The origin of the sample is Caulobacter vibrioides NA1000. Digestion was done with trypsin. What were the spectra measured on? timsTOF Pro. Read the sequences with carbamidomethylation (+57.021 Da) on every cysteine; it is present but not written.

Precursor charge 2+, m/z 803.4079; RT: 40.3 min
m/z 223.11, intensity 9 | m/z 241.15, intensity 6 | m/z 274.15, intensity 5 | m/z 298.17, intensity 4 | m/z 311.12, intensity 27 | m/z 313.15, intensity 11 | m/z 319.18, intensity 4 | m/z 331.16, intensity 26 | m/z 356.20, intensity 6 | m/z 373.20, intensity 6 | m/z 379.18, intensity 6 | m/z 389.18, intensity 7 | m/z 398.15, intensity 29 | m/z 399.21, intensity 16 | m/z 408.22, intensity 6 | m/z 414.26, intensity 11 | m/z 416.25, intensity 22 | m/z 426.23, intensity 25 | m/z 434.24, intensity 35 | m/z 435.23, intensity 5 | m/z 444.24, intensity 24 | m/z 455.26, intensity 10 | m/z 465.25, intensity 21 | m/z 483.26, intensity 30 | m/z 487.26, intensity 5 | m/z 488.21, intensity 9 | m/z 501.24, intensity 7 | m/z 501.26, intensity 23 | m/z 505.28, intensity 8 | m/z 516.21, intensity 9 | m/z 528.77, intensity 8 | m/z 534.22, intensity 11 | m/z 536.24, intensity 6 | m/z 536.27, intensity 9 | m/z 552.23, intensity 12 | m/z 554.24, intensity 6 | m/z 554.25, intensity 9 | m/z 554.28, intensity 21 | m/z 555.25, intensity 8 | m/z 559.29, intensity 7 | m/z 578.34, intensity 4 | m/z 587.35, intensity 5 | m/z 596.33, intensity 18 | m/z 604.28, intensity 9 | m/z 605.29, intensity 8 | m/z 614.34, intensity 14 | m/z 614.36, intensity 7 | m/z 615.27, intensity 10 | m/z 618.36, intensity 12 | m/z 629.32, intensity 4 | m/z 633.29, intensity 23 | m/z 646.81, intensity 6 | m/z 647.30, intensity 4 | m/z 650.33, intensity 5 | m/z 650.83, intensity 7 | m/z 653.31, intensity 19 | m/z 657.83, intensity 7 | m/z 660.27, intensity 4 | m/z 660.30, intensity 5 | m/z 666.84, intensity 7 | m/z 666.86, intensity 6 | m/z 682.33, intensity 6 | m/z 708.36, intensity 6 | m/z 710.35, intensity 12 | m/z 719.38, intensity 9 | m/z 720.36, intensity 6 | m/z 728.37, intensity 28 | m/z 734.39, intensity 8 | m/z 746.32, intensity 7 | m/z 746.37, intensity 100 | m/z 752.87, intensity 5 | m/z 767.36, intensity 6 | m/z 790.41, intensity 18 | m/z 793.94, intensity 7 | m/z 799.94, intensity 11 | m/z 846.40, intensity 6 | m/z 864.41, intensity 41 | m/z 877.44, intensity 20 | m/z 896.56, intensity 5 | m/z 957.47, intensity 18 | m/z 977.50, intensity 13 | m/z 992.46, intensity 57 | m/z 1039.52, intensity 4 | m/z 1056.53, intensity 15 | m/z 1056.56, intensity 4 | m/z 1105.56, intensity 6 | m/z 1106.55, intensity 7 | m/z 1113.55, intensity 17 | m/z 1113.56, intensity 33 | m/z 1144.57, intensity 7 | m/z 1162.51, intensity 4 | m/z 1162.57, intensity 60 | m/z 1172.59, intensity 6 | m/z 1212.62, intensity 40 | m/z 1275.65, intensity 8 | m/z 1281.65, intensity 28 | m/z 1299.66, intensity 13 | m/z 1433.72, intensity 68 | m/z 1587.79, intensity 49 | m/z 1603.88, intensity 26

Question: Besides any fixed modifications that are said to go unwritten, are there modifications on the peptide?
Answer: No, none to report.

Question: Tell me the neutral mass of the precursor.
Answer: 1604.801 Da, i.e. (m/z − 1.00728) × 2.

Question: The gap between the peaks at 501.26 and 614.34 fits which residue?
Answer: The observed gap, 113.08, agrees with the residue mass of leucine or isoleucine (L/I), 113.08.

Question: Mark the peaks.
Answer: 434.24 is y3; 505.28 is y4; 618.36 is y5; 790.41 is y7; 877.44 is y8; 992.46 is y9; 1105.56 is y10; 1162.57 is y11; 1275.65 is y12; 666.84 is y13^2; 1433.72 is y14; 752.87 is y15^2; 331.16 is b4; 444.24 is b5; 501.26 is b6; 614.34 is b7; 1172.59 is b13; 487.26 is y4-H2O; 1144.57 is y11-H2O; 629.32 is y12-H2O^2; 657.83 is y13-H2O^2; 708.36 is y14-H2O^2; 313.15 is b4-H2O; 426.23 is b5-H2O; 483.26 is b6-H2O; 596.33 is b7-H2O; 416.25 is a5

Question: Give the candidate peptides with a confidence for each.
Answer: TATGLGIDSGDLAWTK, 99%